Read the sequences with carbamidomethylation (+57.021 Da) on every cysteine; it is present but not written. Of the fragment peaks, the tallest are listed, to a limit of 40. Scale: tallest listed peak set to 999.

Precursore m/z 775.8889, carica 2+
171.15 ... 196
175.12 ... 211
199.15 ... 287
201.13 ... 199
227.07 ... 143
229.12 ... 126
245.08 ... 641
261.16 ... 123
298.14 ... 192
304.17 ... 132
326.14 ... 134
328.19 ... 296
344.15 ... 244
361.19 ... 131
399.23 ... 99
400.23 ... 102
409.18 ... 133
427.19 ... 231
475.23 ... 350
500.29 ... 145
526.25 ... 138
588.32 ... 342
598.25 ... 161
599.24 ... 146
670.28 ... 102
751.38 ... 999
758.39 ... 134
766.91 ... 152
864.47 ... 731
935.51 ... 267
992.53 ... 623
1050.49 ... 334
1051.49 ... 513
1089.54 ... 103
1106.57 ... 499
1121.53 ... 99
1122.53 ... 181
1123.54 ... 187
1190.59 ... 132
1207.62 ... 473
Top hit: EDVTNGAIYINGER (99%)
PTMs: none
Molecular formula: C65H103N19O25
Theoretical neutral mass: 1549.7372 Da
Share of listed intensity explained: 67%
From protein: Tyrosine--tRNA ligase (tyrS, A0A1D2LXI2)
Position in protein: 373-386
Assigned peaks: 175.12: y1, 304.17: y2, 361.19: y3, 475.23: y4, 588.32: y5, 751.38: y6, 864.47: y7, 935.51: y8, 992.53: y9, 1106.57: y10, 1207.62: y11, 245.08: b2, 344.15: b3, 1089.54: y10-NH3, 1190.59: y11-NH3, 227.07: b2-H2O, 326.14: b3-H2O, 427.19: b4-H2O, 598.25: b6-H2O, 599.24: b6-NH3, 670.28: b7-NH3, 201.13: internal-VT

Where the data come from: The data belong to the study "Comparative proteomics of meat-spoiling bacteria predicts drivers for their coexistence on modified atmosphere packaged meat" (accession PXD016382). Sample conditions: material: bacterial cells; medium: meat simulation medium; time: exponential growth phase. enzyme=trypsin. Spectra were acquired by HCD fragmentation; the instrument was Q Exactive HF-X.